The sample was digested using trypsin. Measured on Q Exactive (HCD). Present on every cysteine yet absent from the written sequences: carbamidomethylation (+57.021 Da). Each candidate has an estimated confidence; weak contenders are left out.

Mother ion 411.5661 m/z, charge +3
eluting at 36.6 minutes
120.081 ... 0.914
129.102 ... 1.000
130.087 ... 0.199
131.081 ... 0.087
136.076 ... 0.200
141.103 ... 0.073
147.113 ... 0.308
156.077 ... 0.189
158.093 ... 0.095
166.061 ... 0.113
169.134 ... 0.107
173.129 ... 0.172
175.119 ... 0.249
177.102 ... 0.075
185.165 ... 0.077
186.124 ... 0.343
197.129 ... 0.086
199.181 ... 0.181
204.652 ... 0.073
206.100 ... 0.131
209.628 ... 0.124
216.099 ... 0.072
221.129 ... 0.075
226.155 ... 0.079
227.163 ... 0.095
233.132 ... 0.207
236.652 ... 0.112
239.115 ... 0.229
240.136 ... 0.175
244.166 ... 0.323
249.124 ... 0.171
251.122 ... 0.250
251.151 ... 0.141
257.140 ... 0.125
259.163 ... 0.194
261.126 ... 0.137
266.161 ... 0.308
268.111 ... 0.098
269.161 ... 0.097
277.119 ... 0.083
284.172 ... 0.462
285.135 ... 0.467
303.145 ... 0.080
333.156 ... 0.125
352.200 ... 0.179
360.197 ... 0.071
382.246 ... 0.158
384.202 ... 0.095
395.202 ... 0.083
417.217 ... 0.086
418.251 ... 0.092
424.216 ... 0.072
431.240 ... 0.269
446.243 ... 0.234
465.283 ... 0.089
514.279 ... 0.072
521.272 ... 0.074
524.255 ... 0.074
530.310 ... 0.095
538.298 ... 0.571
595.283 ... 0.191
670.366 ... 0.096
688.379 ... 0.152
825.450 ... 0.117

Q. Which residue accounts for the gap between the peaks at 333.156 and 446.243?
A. The gap comes to 113.087. The residue that fits is leucine or isoleucine (L/I), residue mass 113.084.

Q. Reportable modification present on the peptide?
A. Yes, namely oxidation on M3.

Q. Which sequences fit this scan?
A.
- GKM[Oxidation]LVGTVFHK - 0.99

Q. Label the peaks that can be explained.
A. 120.081: imm. F | 129.102: y1-H2O | 130.087: y1-NH3 | 147.113: y1 | 186.124: b2 | 266.161: y2-H2O | 269.161: b3-CH4SO | 284.172: y2 | 333.156: b3 | 360.197: internal M[Oxidation]LV | 382.246: b4-CH4SO | 384.202: internal VFH | 417.217: internal M[Oxidation]LVG | 418.251: a4 | 431.240: y3 | 446.243: b4 | 530.310: y4 | 670.366: y6-H2O | 688.379: y6